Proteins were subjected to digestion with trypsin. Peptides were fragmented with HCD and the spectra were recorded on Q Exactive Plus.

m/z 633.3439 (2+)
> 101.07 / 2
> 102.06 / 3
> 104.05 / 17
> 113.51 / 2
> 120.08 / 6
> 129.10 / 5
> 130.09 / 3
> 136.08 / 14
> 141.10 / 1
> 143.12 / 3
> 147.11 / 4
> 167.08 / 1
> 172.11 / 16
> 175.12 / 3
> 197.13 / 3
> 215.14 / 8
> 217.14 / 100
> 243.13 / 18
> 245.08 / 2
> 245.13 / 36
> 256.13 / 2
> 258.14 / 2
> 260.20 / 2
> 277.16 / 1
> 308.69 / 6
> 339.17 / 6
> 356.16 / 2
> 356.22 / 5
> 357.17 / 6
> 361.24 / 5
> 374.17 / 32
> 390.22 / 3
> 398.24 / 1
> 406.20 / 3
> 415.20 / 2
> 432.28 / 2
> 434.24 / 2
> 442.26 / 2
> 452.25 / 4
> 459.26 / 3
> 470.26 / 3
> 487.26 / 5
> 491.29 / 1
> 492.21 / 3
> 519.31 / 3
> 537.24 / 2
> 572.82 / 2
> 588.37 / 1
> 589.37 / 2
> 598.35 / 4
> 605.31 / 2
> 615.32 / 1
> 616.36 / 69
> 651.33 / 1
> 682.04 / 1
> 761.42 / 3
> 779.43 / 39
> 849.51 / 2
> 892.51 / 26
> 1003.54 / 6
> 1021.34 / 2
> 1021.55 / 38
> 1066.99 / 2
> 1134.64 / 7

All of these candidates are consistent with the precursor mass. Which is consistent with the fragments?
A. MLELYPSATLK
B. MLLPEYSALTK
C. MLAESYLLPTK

Answer: A
Looking at matched b and y ions, we get 15 for A, 7 for B and 4 for C.

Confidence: 99%
Assignments: Imm-E = 102.06 | Imm-M = 104.05 | y1-H2O = 129.10 | y1-NH3 = 130.09 | Imm-Y = 136.08 | y1 = 147.11 | internal-TL-H2O = 197.13 | internal-TL = 215.14 | a2 = 217.14 | internal-LE = 243.13 | b2 = 245.13 | internal-PSA = 256.13 | y2 = 260.20 | internal-LY = 277.16 | y6 2+ = 308.69 | b3-H2O = 356.16 | internal-LEL = 356.22 | internal-PSAT = 357.17 | y3 = 361.24 | b3 = 374.17 | y7 2+ = 390.22 | internal-ELY = 406.20 | y4 = 432.28 | a4 = 459.26 | internal-PSATL = 470.26 | b4 = 487.26 | y5 = 519.31 | y6-H2O = 598.35 | y6 = 616.36 | y7-H2O = 761.42 | y7 = 779.43 | y8 = 892.51 | y9-H2O = 1003.54 | y9 = 1021.55 | y10 = 1134.64